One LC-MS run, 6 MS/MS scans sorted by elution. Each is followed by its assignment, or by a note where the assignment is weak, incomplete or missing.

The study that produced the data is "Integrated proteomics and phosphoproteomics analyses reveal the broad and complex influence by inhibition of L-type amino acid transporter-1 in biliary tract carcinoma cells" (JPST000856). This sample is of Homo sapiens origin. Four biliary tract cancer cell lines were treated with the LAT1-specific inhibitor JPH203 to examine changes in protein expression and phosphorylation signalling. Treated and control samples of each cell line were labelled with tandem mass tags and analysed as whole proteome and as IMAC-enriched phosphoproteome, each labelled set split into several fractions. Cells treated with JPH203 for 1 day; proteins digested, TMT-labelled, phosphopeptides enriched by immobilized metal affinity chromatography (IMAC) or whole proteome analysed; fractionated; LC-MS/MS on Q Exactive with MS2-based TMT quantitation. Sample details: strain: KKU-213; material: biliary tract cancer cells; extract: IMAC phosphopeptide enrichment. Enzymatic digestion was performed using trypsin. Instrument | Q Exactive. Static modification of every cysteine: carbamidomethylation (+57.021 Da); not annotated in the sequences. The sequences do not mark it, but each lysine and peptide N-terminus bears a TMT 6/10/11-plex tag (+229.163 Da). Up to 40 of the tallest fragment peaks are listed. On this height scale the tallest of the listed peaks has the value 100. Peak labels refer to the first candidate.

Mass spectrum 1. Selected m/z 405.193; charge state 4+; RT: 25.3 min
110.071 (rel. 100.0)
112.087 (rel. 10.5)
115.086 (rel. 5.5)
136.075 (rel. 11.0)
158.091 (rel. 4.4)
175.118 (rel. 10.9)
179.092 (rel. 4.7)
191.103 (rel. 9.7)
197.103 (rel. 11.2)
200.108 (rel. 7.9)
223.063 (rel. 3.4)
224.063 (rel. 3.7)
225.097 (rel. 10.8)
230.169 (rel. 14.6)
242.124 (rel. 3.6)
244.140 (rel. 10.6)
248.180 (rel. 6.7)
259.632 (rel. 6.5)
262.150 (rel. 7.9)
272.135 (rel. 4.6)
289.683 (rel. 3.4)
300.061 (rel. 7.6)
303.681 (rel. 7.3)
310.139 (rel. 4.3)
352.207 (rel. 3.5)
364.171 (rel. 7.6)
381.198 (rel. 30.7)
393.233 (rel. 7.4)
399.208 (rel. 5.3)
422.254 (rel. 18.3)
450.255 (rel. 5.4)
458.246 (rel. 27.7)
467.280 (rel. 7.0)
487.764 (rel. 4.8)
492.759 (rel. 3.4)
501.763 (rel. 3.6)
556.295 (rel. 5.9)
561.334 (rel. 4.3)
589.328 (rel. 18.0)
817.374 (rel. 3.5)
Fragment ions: 110.071 (imm H) | 112.087 (imm R-NH3) | 136.075 (imm Y) | 158.091 (y1-NH3) | 175.118 (y1) | 191.103 (y3-H3PO4 2+) | 197.103 (internal SH-CO) | 225.097 (internal SH) | 230.169 (whole tag) | 244.140 (y2-H3PO4) | 259.632 (y4-H3PO4 2+) | 303.681 (b3 2+) | 310.139 (internal PPD) | 352.207 (b4 2+) | 381.198 (y3-H3PO4) | 393.233 (b1) | 422.254 (a2) | 450.255 (b2) | 458.246 (b6 2+) | 492.759 (b7-H2O 2+) | 501.763 (b7 2+) | 589.328 (b3-NH3) | 817.374 (y7-H3PO4)
Sequence: YGRPPDSHHS(ph)R (0.65) or YGRPPDS(ph)HHSR (0.35)
The fragments leave the site open.

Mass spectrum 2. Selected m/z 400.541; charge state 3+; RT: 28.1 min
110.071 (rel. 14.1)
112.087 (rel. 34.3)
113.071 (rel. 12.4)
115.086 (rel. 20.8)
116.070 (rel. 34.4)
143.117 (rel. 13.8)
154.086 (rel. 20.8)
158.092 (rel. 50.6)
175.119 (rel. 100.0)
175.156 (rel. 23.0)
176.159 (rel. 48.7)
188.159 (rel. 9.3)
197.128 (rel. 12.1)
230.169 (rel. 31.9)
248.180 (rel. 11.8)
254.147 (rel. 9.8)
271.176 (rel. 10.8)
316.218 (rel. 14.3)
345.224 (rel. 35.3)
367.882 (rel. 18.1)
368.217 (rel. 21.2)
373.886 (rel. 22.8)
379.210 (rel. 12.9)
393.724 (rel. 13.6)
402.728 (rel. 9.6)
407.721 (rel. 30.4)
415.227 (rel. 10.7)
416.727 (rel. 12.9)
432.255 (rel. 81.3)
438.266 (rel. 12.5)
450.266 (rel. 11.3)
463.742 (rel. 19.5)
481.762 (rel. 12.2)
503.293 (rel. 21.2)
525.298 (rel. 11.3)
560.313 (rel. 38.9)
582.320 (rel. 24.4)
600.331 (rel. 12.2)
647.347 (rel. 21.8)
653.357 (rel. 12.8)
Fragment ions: 112.087 (imm R-NH3) | 158.092 (y1-NH3) | 175.119 (y1) | 230.169 (whole tag) | 271.176 (y2-NH3) | 345.224 (y3) | 367.882 (prec-H3PO4 3+) | 368.217 (prec-H3PO4 3+ isotope) | 379.210 (b6-H3PO4 2+) | 407.721 (b7-H3PO4 2+) | 415.227 (y4-NH3) | 432.255 (y4) | 503.293 (y5) | 560.313 (y6) | 647.347 (y7)
Sequence: S(ph)RSGASGLR (0.90) or SRS(ph)GASGLR (0.05)
The fragments leave the site open.

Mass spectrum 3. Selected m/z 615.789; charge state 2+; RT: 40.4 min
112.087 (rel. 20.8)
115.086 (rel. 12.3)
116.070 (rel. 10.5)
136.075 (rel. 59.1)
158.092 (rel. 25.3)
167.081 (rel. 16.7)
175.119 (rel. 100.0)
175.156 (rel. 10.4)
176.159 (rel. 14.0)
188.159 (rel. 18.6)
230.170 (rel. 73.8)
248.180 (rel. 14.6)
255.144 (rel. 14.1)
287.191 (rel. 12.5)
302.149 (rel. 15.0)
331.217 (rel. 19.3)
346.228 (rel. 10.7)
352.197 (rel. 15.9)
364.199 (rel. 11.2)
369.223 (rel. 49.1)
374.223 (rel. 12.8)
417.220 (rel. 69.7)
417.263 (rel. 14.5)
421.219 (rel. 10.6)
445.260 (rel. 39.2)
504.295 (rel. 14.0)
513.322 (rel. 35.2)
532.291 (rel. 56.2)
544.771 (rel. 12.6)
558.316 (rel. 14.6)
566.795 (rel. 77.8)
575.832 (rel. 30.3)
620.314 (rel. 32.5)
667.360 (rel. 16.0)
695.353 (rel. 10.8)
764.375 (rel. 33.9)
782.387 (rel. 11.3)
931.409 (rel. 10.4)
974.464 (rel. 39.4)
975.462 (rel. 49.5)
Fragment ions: 112.087 (imm R-NH3) | 136.075 (imm Y) | 158.092 (y1-NH3) | 175.119 (y1) | 230.170 (whole tag) | 255.144 (y2-NH3) | 287.191 (b1) | 346.228 (a2) | 352.197 (y3-NH3) | 369.223 (y3) | 374.223 (b2) | 417.263 (a3) | 445.260 (b3) | 504.295 (a4) | 532.291 (b4) | 566.795 (prec-H3PO4 2+) | 667.360 (a5) | 695.353 (b5) | 764.375 (b6-H3PO4)
Sequence: GSASYS(ph)PPR (0.99)

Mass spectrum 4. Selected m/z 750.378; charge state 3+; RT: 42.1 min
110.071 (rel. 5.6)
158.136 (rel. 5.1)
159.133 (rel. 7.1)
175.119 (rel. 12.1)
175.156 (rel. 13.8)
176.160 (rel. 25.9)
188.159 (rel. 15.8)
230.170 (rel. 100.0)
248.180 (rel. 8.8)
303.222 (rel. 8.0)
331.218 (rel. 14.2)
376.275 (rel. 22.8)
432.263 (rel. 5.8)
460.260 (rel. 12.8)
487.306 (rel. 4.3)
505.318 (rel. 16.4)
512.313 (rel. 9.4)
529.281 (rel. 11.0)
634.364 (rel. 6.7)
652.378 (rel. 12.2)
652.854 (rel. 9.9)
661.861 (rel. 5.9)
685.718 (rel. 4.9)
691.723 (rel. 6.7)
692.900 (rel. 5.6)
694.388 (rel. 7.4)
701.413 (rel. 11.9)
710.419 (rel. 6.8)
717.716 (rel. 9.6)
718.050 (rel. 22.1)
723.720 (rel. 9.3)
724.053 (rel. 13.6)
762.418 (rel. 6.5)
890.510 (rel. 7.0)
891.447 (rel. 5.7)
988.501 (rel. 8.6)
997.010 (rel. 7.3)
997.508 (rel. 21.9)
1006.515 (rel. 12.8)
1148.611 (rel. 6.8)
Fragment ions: 230.170 (whole tag) | 303.222 (a1) | 331.218 (b1) | 376.275 (y1) | 432.263 (a2) | 460.260 (b2) | 487.306 (y2-H2O) | 505.318 (y2) | 529.281 (b3-H3PO4) | 634.364 (y3) | 717.716 (prec-H3PO4 3+) | 718.050 (prec-H3PO4 3+ isotope) | 762.418 (y4)
Sequence: TES(ph)STEGKEQEEK (0.65) or TESS(ph)TEGKEQEEK (0.15) or TESST(ph)EGKEQEEK (0.15)
The fragments leave the site open.

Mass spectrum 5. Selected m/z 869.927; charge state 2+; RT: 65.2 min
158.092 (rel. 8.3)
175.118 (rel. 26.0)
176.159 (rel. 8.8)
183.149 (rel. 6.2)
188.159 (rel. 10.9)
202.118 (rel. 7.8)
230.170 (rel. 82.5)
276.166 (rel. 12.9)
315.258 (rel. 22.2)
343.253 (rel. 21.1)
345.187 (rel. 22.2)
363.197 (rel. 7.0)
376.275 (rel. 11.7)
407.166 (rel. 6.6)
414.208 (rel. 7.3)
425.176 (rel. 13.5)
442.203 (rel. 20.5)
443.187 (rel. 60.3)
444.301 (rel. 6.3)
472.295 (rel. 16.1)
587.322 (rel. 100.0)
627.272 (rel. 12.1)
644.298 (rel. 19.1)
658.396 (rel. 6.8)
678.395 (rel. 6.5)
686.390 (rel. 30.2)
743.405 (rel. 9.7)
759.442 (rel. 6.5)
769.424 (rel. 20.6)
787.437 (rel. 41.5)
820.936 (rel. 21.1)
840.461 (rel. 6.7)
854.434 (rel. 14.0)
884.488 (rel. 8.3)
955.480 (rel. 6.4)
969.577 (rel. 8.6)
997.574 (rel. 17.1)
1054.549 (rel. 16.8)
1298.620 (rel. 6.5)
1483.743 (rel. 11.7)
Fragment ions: 158.092 (y1-NH3) | 175.118 (y1) | 230.170 (whole tag) | 276.166 (y2) | 315.258 (a1) | 343.253 (b1) | 345.187 (y3-H2O) | 363.197 (y3) | 444.301 (a2) | 472.295 (b2) | 587.322 (b3) | 644.298 (y6-H3PO4) | 658.396 (a4) | 686.390 (b4) | 759.442 (a5) | 769.424 (b5-H2O) | 787.437 (b5) | 820.936 (prec-H3PO4 2+) | 854.434 (y8-H3PO4) | 884.488 (b6) | 955.480 (y9-H3PO4) | 969.577 (a7) | 997.574 (b7) | 1054.549 (y10-H3PO4) | 1298.620 (y12-H3PO4)
Sequence: IEDVTPIPS(ph)DSTR (0.50) or IEDVTPIPSDS(ph)TR (0.45)
The fragments leave the site open.

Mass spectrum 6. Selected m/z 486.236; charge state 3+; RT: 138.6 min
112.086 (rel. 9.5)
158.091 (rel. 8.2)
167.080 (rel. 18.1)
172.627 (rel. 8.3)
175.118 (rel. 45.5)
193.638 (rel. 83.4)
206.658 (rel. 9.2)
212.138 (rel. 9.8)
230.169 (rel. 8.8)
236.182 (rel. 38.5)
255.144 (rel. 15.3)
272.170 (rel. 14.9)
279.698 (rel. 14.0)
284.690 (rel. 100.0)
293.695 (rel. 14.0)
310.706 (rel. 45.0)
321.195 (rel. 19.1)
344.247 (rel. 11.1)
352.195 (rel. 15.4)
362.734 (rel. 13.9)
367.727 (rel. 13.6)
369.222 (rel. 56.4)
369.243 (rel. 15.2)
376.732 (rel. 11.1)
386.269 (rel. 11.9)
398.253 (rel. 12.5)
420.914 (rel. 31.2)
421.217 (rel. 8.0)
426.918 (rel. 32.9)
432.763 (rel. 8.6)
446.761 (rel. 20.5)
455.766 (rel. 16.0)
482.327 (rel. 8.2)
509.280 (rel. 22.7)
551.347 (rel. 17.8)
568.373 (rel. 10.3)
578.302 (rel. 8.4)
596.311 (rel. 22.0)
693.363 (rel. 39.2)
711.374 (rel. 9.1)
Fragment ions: 112.086 (imm R-NH3) | 158.091 (y1-NH3) | 175.118 (y1) | 193.638 (b1 2+) | 230.169 (whole tag) | 255.144 (y2-NH3) | 272.170 (y2) | 284.690 (b3-H3PO4 2+) | 352.195 (y3-NH3) | 369.222 (y3) | 376.732 (b5-H3PO4 2+) | 386.269 (b1) | 482.327 (b2-NH3) | 509.280 (y5-H3PO4) | 568.373 (b3-H3PO4) | 596.311 (y6-H3PO4) | 693.363 (y7-H3PO4)
Sequence: RLS(ph)PSAS(ph)PPR (0.95)